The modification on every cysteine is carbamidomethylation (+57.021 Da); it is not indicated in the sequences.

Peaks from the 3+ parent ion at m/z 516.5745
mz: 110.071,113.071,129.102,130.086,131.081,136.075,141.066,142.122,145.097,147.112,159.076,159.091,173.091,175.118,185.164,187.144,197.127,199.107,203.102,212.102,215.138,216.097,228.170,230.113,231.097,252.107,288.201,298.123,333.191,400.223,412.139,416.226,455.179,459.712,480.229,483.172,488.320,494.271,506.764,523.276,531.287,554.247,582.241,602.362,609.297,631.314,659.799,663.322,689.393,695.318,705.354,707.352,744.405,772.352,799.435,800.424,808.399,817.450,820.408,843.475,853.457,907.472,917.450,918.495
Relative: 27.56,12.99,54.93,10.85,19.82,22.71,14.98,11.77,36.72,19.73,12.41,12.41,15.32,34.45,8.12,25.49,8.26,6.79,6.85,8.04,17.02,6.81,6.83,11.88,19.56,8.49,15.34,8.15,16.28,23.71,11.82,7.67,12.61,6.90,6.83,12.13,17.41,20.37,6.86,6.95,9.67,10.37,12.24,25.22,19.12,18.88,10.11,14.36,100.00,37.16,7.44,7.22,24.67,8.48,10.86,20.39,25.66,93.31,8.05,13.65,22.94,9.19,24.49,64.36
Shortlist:
1. GTACNHVISQM[+15.9949]WK: 0.99
Modifications: oxidation on M11; Chemical formula: C65H102N20O20S2; Calculated mass: 1546.7021 Da; Error: -0.3 ppm; Bond coverage: 8 of 12; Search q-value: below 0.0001; Organism: Mytilus edulis; Observed mass: 1546.702 Da
Assignments: 110.071 -> immonium H | 129.102 -> y1-H2O | 130.086 -> y1-NH3 | 131.081 -> a2 | 141.066 -> b2-H2O | 147.112 -> y1 | 159.076 -> b2 | 159.091 -> immonium W | 212.102 -> b3-H2O | 230.113 -> b3 | 333.191 -> y2 | 412.139 -> internal-CNH | 416.226 -> y3-CH4SO | 480.229 -> y3 | 483.172 -> internal-ACNH | 631.314 -> y5-CH4SO | 659.799 -> y10^2+ | 695.318 -> y5 | 744.405 -> y6-CH4SO | 808.399 -> y6 | 843.475 -> y7-CH4SO | 907.472 -> y7
Probably mixed in: ITQSNSILR, charge 2, m/z 516.30; its peaks: 175.118 -> y1 | 215.138 -> b2 | 288.201 -> y2 | 488.320 -> y4 | 602.362 -> y5 | 689.393 -> y6 | 817.450 -> y7 | 918.495 -> y8

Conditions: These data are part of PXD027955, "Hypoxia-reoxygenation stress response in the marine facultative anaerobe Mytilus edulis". Organism: Mytilus edulis. Sample details: material: digestive gland mitochondria; extract: phosphoprotein enrichment; treatment: normoxic control. Proteins were cut into peptides with trypsin. Instrument for these spectra: Q Exactive.